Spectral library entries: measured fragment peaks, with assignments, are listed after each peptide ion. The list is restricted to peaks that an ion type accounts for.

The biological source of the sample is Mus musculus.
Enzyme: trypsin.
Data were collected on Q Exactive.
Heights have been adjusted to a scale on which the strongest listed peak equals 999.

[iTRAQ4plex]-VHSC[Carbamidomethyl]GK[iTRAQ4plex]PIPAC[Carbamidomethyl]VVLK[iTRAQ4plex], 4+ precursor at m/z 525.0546
133.043;229 C(cam) immonium
141.102;55 PA-CO internal
145.109;117 tag ion
169.097;70 PA internal
216.182;35 a1
232.111;84 C[Carbamidomethyl]V-CO internal
244.177;58 b1
260.106;31 C[Carbamidomethyl]V internal
291.215;784 y1
319.844;104 b6+++
329.128;80 PAC[Carbamidomethyl] internal
352.194;39 b7+++
381.237;57 b2
389.890;220 b8+++
404.299;977 y2
479.263;441 b6++
503.367;579 y3
527.790;79 b7++
575.326;44 b8-H2O++
577.290;41 SC[Carbamidomethyl]GK[iTRAQ4plex] internal
584.331;999 b8++
602.436;159 y4
632.859;44 b9++
668.377;348 b10++
748.392;84 b11++
762.469;46 y5
957.518;95 b6
1167.654;89 b8
Certainty: 0.99

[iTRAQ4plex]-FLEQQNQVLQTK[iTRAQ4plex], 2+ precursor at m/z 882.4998
101.071;78 Q immonium
120.081;120 F immonium
243.109;289 QN internal
243.132;94 LE internal
257.125;128 QQ internal
264.183;196 a1
291.214;999 y1
292.177;815 b1
342.177;111 NQV internal
371.168;164 QQN internal
377.267;84 a2
392.262;916 y2
405.263;283 b2
502.312;215 y3-H2O
503.295;538 y3-NH3
506.311;220 a3
520.322;382 y3
534.305;783 b3
615.395;95 y4-H2O
633.405;681 y4
662.364;426 b4
732.473;309 y5
790.421;205 b5
843.505;108 y6-NH3
860.536;92 y6
904.465;201 b6
974.568;95 y7
1032.521;245 b7
Certainty: 0.99

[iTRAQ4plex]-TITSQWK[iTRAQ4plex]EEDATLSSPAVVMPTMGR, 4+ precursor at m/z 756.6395
104.053;46 M immonium
141.102;126 PA-CO internal
145.109;113 tag ion
159.092;49 W immonium
169.097;288 PA internal
171.113;45 AV internal
175.119;127 y1
181.097;43 PT-H2O internal
185.092;57 SP internal
199.108;60 PT internal
215.114;49 y2-NH3
218.162;66 a1
232.140;50 y2
246.157;158 b1
256.129;75 SPA internal
268.165;171 PAV internal
281.144;95 y5++
312.137;51 MPT-H2O internal
330.148;49 MPT internal
346.154;58 y3-NH3
359.241;104 b2
363.181;56 y3
367.234;50 PAVV internal
442.279;78 b3-H2O
460.289;72 b3
464.228;107 y4
529.311;52 b4-H2O
543.271;50 y5-H2O
544.254;117 y5-NH3
561.281;999 y5
567.332;120 b7++
631.853;104 b8++
657.366;63 b5-H2O
675.297;43 y6-NH3
675.380;99 b5
692.322;535 y6
696.374;164 b9++
744.882;56 b10-H2O++
753.888;639 b10++
789.406;409 b11++
791.390;565 y7
830.925;611 b12-H2O++
839.930;399 b12++
887.468;104 b13-H2O++
890.459;236 y8
896.472;93 b13++
930.984;184 b14-H2O++
961.495;151 y9
974.498;64 b15-H2O++
1058.548;264 y10
Certainty: 0.99

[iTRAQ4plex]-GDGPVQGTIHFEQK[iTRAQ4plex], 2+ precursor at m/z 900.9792
110.071;341 H immonium
145.108;262 tag ion
174.135;185 a1
202.129;220 b1
257.139;116 HF-CO internal
285.134;279 HF internal
291.214;741 y1
317.157;999 b2
374.179;743 b3
396.167;133 HFE-H2O internal
401.262;313 y2-H2O
402.246;478 y2-NH3
409.219;99 GTIH internal
414.177;103 HFE internal
419.273;472 y2
443.237;89 a4
471.232;522 b4
530.306;369 y3-H2O
542.234;98 HFEQ internal
542.306;803 a5
548.316;625 y3
570.301;614 b5
670.367;95 a6
678.360;99 y4-NH3
695.385;816 y4
698.359;492 b6
755.379;195 b7
828.432;69 a8
832.443;825 y5
838.418;439 b8-H2O
856.430;289 b8
945.531;190 y6
951.504;144 b9-H2O
969.511;211 b9
1046.579;85 y7
1078.574;69 a10
1103.594;294 y8
1106.573;125 b10
1214.620;192 y9-NH3
1484.802;70 y12
Certainty: 0.99